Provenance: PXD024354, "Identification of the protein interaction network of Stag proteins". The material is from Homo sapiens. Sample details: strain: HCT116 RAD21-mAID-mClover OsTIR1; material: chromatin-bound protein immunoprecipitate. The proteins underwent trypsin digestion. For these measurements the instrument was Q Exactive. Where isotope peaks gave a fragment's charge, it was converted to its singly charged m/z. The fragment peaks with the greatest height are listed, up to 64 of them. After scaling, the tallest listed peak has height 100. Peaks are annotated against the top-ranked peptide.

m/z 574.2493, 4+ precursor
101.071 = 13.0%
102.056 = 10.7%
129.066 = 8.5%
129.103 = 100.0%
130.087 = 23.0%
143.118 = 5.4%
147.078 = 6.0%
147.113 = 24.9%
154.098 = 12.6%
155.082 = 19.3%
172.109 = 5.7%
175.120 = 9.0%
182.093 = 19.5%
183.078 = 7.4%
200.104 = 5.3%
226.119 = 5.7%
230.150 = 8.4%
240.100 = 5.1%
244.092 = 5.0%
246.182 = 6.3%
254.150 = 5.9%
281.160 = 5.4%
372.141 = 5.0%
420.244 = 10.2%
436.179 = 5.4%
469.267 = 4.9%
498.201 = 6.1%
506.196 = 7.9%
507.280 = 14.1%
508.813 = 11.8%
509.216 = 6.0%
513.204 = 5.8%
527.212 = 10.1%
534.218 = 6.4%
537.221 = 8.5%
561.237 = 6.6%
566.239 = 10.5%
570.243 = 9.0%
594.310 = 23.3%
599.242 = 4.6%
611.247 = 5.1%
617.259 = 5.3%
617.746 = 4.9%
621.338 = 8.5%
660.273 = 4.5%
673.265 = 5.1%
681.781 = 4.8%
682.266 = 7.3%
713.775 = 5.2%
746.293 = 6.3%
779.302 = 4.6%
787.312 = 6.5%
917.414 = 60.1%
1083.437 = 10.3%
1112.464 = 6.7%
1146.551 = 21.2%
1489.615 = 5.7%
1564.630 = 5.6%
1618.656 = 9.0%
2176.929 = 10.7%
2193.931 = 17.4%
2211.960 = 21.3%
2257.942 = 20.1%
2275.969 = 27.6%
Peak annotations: 101.071 a1, 102.056 Imm-E, 129.103 y1-H2O, 130.087 y1-NH3, 147.113 y1, 172.109 a2, 182.093 b2-H2O, 183.078 b2-NH3, 200.104 b2, 246.182 y2, 281.160 b3-H2O, 420.244 y4, 507.280 y5, 594.310 y6, 617.746 y11++, 673.265 y12-NH3++, 681.781 y12++, 713.775 b12-NH3++, 787.312 y14-H2O++
Suggested sequence: QAVEM[+15.9949]KNDKSEEEQSSSSVK with a calcium ion in place of two protons (+37.947 Da) (unlocalised) - 40%; else anything else - 60%
Neutral mass: 2292.968 Da